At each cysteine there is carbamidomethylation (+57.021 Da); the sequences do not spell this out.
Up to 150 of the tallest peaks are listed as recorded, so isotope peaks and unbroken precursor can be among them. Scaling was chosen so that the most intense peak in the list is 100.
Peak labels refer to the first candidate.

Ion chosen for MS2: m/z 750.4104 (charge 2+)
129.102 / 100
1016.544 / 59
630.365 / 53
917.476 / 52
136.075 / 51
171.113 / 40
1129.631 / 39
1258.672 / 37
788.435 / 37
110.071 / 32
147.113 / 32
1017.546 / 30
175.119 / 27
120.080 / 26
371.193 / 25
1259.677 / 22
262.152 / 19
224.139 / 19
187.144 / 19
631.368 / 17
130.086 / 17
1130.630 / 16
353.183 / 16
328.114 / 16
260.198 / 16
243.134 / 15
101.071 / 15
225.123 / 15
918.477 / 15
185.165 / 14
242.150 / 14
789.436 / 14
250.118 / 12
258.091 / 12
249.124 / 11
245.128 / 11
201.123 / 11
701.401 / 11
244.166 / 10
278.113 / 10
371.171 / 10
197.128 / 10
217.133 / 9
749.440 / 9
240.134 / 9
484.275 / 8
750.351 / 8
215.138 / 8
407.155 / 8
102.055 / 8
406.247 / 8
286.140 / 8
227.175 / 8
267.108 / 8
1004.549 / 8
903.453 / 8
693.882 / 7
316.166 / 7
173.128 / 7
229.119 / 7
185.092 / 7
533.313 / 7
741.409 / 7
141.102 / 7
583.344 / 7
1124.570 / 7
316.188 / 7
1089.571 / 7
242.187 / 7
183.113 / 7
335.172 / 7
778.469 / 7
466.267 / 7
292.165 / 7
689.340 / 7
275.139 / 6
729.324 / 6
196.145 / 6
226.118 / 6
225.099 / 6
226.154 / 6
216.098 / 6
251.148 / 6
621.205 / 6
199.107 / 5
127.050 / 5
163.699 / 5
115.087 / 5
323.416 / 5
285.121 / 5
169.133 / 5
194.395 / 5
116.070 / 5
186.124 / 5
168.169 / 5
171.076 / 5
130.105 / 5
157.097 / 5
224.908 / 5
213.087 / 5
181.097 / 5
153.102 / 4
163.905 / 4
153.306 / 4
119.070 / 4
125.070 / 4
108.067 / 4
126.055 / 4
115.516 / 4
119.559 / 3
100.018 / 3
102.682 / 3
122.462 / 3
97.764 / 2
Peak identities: {"102.055": "immonium E", "129.102": "y1-H2O+", "130.086": "y1-NH3+", "130.105": "y1-H2O+ iso1", "147.113": "y1+", "224.139": "b2-H2O+", "225.123": "b2-NH3+", "242.150": "b2+", "242.187": "y2-H2O+", "260.198": "y2+", "353.183": "b3-H2O+", "371.193": "b3+", "466.267": "b4-H2O+", "484.275": "b4+", "533.313": "y4+", "583.344": "b5+", "630.365": "y5+", "631.368": "y5+ iso1", "693.882": "y12++", "701.401": "y6+", "741.409": "prec-H2O++", "788.435": "y7+", "789.436": "y7+ iso1", "917.476": "y8+", "918.477": "y8+ iso1", "1016.544": "y9+", "1017.546": "y9+ iso1", "1129.631": "y10+", "1130.630": "y10+ iso1", "1258.672": "y11+", "1259.677": "y11+ iso1"}
Candidate sequences:
  (+42.01)-AKELVESAPCIIK (confidence 75%)
  AK(+42.01)ELVESAPCIIK (confidence 10%)
The site of the modification is ambiguous.
From protein: 50S ribosomal protein L7/L12 (CLI71_03905, A0A2A6EGQ1); Residues: 520-532; Species: Prevotella intermedia

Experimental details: The sample comes from Prevotella intermedia ATCC 25611 = DSM 20706. Recorded for this sample: strain: ATCC 25611; medium: brain-heart infusion and tryptic soy broth with hemin, vitamin K and cysteine; time: 24 h growth. Digestion: trypsin. Recorded on Orbitrap Fusion Lumos.